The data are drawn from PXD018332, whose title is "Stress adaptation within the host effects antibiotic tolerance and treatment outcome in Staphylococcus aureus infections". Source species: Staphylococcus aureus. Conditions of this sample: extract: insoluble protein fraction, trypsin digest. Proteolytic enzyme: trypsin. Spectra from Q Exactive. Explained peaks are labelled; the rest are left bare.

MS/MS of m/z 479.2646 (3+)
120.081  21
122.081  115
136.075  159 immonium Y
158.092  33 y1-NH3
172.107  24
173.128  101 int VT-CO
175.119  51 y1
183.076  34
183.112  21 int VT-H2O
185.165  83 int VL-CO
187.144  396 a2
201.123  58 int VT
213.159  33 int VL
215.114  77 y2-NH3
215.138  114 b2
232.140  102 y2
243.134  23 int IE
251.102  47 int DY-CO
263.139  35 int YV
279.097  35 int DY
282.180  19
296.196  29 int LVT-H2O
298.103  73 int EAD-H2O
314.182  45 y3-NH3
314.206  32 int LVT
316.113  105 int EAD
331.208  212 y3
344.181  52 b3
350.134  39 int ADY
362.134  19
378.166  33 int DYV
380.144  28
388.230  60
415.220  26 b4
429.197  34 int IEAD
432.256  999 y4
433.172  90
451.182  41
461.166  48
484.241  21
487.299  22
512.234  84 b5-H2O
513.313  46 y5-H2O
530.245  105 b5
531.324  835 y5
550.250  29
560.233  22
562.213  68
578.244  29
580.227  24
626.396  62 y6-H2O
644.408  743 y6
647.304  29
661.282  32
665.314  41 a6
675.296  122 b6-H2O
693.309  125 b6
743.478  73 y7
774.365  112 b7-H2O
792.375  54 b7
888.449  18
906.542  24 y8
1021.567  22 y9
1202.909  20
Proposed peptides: {"TIEADYVLVTVGR": 0.99}
Elemental formula: C64H106N16O21
Matched intensity: 87%
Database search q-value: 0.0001
Neutral mass: 1434.772 Da
Order not fixed by the main ion series: T1-I2